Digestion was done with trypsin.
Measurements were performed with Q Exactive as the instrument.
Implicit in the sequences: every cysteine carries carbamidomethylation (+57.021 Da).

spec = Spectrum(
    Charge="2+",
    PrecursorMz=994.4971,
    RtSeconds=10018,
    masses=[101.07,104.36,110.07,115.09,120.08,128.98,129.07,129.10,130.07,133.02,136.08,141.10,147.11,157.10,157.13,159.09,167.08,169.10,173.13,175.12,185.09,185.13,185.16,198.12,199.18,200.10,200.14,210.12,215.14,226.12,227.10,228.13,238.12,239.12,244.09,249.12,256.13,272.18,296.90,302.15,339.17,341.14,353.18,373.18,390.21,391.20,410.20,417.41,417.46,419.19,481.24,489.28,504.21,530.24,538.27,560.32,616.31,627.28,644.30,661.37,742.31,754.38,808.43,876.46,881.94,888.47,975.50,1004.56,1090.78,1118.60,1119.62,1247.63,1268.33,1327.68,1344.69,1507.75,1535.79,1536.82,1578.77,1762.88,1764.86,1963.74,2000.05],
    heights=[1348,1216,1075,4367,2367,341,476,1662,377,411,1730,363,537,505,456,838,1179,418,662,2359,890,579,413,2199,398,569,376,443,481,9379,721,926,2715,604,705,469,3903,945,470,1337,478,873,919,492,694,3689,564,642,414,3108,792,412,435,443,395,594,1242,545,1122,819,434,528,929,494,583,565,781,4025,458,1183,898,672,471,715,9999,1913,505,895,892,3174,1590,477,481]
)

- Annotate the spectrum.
  175.12: y1 +R; 390.21: y3 +NT; 489.28: y4 +V; 560.32: y5 +A; 661.37: y6 +T; 808.43: y7 +F; 1004.56: y9 +PV; 1118.60: y10 +N; 1247.63: y11 +E; 1344.69: y12 +P; 1507.75: y13 +Y; 754.38: y13^2; 1578.77: y14 +A; 1762.88: y16 +PS; 881.94: y16^2; 226.12: b2 +PQ; 410.20: b4 +PS; 481.24: b5 +A; 644.30: b6 +Y; 373.18: y3-NH3; 1327.68: y12-NH3; 627.28: b6-NH3; 198.12: a2; 616.31: a6; 157.10: internal PS-CO; 167.08: internal PS-H2O; 185.09: internal PS; 227.10: internal PE; 238.12: internal PSA-H2O; 244.09: internal EN; 249.12: internal FT; 256.13: internal PSA; 341.14: internal PEN; 419.19: internal PSAY; 101.07: Q immonium; 120.08: F immonium; 136.08: Y immonium

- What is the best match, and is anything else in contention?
  PQPSAYPENPVFTAVNTR (prob. 0.99)

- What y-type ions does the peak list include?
  y1, y3, y4, y5, y6, y7, y9, y10, y11, y12, y13, y14 and y16.